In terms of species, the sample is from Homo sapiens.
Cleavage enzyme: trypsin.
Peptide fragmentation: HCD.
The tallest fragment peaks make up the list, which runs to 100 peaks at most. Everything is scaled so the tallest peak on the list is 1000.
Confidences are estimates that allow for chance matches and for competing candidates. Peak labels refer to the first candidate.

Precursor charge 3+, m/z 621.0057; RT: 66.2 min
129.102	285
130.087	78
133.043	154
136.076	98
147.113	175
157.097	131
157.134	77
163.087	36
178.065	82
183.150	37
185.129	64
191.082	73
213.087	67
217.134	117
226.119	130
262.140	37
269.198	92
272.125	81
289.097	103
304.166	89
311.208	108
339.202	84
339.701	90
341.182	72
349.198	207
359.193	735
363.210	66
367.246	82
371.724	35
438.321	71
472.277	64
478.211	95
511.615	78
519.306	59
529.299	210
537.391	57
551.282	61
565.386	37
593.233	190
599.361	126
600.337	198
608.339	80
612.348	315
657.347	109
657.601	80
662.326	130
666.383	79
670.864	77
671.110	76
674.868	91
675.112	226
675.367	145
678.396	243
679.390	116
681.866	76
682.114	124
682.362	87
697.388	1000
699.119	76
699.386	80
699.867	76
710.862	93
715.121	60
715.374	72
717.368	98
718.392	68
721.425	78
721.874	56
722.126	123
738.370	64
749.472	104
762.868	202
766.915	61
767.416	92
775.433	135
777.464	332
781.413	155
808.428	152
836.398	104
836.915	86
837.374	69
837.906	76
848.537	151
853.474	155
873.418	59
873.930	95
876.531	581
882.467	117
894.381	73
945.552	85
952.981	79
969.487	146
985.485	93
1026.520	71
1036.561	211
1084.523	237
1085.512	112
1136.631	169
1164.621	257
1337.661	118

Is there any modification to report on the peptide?
Yes, this peptide has cyclisation to pyroglutamate on the N-terminus and carbamidomethylation on C9.

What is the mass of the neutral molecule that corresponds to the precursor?
The neutral mass is 1859.995 Da, from (m/z − 1.00728) × 3.

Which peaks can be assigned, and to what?
y1 +K: 147.113
y2 +D: 262.140
y3 +P: 359.193
y4 +L: 472.277
y5 +G: 529.299
y6 +A: 600.337
y7 +P: 697.388
y7^2+: 349.198
y9 +C(+57.02)Q: 985.485
y14^2+: 775.433
b6: 678.396
b6^2+: 339.701
b7 +V: 777.464
b8 +V: 876.531
b9 +C(+57.02): 1036.561
b10 +Q: 1164.621
y1-H2O: 129.102
y1-NH3: 130.087
y3-H2O: 341.182
y8-NH3: 808.428
y13-NH3^2+: 718.392
y14-NH3^2+: 766.915
a7: 749.472
a8: 848.537
a10: 1136.631
internal PAG: 226.119
internal PAGL: 339.202
internal PLR: 367.246
internal PAGLPD: 551.282
internal PLRVV: 565.386
C(cam) immonium: 133.043
y14-NH3^2+ 13C: 767.416

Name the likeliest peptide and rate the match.
(-17.03)-QSLPLRVVC(+57.02)QPAGLPDK
Estimated confidence: 0.99

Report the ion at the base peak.
The ion y7 accounts for m/z 697.388: the last 7 residues (PAGLPDK), charge 1+.

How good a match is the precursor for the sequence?
The theoretical value, m/z 621.0049, yields a relative error of +1.4 ppm.

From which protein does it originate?
Ubiquitin carboxyl-terminal hydrolase 34 (USP34, Q70CQ2), residues 1207 to 1223.